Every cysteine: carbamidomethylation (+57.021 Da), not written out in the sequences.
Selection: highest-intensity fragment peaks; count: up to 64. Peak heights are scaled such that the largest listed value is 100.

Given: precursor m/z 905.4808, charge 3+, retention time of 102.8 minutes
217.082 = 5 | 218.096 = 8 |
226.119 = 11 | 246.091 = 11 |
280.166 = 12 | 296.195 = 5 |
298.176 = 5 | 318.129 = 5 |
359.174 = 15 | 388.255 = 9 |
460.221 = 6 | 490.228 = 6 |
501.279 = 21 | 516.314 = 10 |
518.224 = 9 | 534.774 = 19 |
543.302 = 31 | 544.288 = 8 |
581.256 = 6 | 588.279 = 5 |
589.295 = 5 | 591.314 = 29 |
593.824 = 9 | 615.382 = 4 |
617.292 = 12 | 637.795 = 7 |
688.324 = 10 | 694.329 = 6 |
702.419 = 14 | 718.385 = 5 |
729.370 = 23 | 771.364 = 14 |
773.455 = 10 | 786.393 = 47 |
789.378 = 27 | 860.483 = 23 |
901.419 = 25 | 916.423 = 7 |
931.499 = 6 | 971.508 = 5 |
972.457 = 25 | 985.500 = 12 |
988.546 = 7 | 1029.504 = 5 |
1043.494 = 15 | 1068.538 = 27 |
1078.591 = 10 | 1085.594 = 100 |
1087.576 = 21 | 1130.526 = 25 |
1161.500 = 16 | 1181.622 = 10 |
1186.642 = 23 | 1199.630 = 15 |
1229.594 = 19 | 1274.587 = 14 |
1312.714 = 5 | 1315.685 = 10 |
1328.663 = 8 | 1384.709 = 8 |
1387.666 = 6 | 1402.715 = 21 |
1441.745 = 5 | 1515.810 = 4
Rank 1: SPEGFVATPVTLLSETPQSASVQGALK
Reliability: 0.99
Mods: none | Theoretical neutral mass: 2713.4174 Da | Mass error: +1.2 ppm | Explained intensity: 53% | Backbone bonds with an ion: 17 of 26 | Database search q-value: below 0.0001
Peaks accounted for:
y11	1085.594
y11++	543.302
b11-H2O	1068.538
b8	789.378
y12	1186.642
y9	860.483
y14	1402.715
b12	1199.630
y7	702.419
b8-H2O	771.364
b6	617.292
b10	985.500
internal TPV-H2O	280.166
internal PQ	226.119
b7	688.324
y8	773.455
y5	516.314
y13	1315.685
b12-H2O	1181.622
y12++	593.824
b5	518.224
y4	388.255
y14-H2O	1384.709
y10	988.546
a5	490.228
b13	1312.714
internal SE	217.082
a6	589.295
internal SET	318.129
y10-NH3	971.508
internal TPV	298.176
y15	1515.810
y6	615.382

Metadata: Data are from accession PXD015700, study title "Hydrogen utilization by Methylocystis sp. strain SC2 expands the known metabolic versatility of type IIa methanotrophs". Sample from Methylocystis hydrogenophila. The sample: strain: SC2; material: cells. The proteins underwent trypsin digestion. The peptides were measured on Q Exactive.